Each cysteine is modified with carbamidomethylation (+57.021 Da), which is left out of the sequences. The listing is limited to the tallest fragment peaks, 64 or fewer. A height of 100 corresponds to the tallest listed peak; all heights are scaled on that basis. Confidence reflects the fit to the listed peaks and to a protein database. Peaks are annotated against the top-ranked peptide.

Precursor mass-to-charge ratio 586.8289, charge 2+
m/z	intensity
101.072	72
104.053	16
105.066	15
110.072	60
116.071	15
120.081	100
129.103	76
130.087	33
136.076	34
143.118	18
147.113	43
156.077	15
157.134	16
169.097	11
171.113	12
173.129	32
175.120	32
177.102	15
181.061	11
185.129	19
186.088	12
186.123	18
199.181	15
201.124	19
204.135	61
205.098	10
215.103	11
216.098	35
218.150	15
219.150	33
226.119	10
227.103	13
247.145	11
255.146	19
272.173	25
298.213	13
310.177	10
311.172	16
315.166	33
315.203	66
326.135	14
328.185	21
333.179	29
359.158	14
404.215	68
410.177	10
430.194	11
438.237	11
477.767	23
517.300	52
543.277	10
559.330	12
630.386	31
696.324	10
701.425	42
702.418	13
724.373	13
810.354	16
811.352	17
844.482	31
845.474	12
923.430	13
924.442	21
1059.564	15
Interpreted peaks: 101.072 immonium Q, 129.103 y1-H2O, 130.087 y1-NH3, 147.113 y1, 173.129 a2, 186.123 y2-H2O, 201.124 b2, 204.135 y2, 298.213 int ALL, 310.177 int E(+14.02)AL-H2O, 311.172 b3-H2O, 315.166 y3-H2O, 328.185 int E(+14.02)AL, 333.179 y3, 359.158 int SQE(+14.02), 404.215 y4, 430.194 int SQE(+14.02)A, 477.767 y9-H2O++, 517.300 y5, 543.277 b5, 630.386 y6, 701.425 y7, 844.482 y8, 1059.564 y10
Plausible peptides:
* ISQE(+14.02)ALLAEGK: fairly high, 90%
Calculated mass: 1171.6449 Da | Mass error: -1.4 ppm | Explained intensity: 48% | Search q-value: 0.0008 | Source protein: 5-methyltetrahydropteroyltriglutamate--homocysteine S-methyltransferase (met-8, Q1K5P6) | Protein positions: 30-40 | Protein's organism: Neurospora crassa | Precursor neutral mass: 1171.643 Da

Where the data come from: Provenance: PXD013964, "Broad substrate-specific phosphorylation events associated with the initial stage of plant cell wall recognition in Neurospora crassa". The sample analysed here came from Neurospora crassa. Sample conditions: strain: FGSC 2489; genotype: wild type; medium: Vogel's salts, pre-grown on 2% sucrose; treatment: cellobiose; dose: 0.5%; time: 2 minute. Protein digestion was performed with trypsin. Spectrometer: Q Exactive.